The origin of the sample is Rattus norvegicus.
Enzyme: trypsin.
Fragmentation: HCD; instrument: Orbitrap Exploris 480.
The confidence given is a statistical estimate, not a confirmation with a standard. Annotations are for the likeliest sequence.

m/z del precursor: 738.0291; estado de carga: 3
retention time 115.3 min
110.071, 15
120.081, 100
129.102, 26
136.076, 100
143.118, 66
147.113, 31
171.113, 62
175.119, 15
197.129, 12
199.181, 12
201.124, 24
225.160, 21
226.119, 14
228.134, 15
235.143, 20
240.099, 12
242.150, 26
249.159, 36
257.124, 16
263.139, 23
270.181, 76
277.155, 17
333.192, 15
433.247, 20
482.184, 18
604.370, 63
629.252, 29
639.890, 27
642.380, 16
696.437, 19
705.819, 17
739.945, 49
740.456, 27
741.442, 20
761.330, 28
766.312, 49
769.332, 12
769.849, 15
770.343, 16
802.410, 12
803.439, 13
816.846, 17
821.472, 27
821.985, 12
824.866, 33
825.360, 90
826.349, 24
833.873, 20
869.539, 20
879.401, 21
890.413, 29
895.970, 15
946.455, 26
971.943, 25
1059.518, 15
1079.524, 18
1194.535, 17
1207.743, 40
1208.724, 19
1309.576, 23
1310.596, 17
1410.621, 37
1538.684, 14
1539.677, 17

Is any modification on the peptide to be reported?
Yes, it is modified: methylthio (MMTS) blocking on C16.

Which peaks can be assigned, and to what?
110.071 is imm(H), 120.081 is imm(F), 129.102 is y1-H2O, 136.076 is imm(Y), 143.118 is a2, 147.113 is y1, 171.113 is b2, 201.124 is internal SL, 235.143 is internal VY-CO, 242.150 is internal IQ, 249.159 is internal YI-CO, 257.124 is internal QQ, 263.139 is internal VY, 270.181 is b3, 277.155 is internal YI, 333.192 is y2, 433.247 is b4, 482.184 is y3, 629.252 is y4, 705.819 is y11++, 761.330 is y12-NH3++, 766.312 is y5, 769.849 is y12++, 824.866 is y13-H2O++, 825.360 is y13-NH3++, 833.873 is y13++, 879.401 is y6, 890.413 is y14++, 971.943 is y15++, 1079.524 is y8, 1194.535 is y9, 1309.576 is y10, 1410.621 is y11, 1538.684 is y12, 1539.677 is y12 M+1

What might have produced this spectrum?
- GLVYIQQTDDSLIHFC[Methylthio]WK | 0.99

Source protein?
Proteasomal ubiquitin receptor ADRM1 (Adrm1, Q9JMB5), residues 45 to 62.